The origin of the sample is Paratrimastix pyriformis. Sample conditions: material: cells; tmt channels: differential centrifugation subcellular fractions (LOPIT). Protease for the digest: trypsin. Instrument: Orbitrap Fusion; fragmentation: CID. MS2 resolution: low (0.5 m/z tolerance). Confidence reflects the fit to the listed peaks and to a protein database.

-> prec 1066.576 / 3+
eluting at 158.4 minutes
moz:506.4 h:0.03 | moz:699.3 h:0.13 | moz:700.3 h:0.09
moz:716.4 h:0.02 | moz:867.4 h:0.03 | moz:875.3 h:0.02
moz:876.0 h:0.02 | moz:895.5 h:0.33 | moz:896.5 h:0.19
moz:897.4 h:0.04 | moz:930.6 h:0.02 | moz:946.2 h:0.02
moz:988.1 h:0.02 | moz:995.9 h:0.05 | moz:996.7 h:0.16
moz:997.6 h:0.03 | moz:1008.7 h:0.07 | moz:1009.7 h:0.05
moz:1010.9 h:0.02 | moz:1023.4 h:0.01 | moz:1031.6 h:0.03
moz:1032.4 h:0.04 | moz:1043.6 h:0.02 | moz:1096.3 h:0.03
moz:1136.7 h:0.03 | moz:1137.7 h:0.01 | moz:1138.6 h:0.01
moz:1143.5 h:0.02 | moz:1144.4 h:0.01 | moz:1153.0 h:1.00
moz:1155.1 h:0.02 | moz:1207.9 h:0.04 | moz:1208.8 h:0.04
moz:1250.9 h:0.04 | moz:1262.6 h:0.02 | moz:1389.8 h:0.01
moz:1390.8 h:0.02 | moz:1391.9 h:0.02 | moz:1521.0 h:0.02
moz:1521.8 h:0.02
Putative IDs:
1) [+229.1629]-LYPLTQSDLEMQTQIAQLPVPNELAR (strong, 90%)
Monoisotopic mass: 3196.7005 Da; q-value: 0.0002; Source protein: Translation initiation factor eIF2B subunit alpha (PAPYR_1308, A0ABQ8USM2); Protein's organism: Paratrimastix pyriformis; Stretches of unproven order: L1-Y2, P3-S7, D8-I15, P19-V20, P21-R26
Assignments:
- b2+, 506.4
- y6+, 699.3
- y8+, 895.5
- y8+ isotope, 896.5
- b15++, 995.9
- y9+, 1008.7
- y9+ isotope, 1009.7
- b16++, 1031.6
- b7+, 1032.4
- y10+, 1136.7
- y10+ isotope, 1137.7
- y11+, 1207.9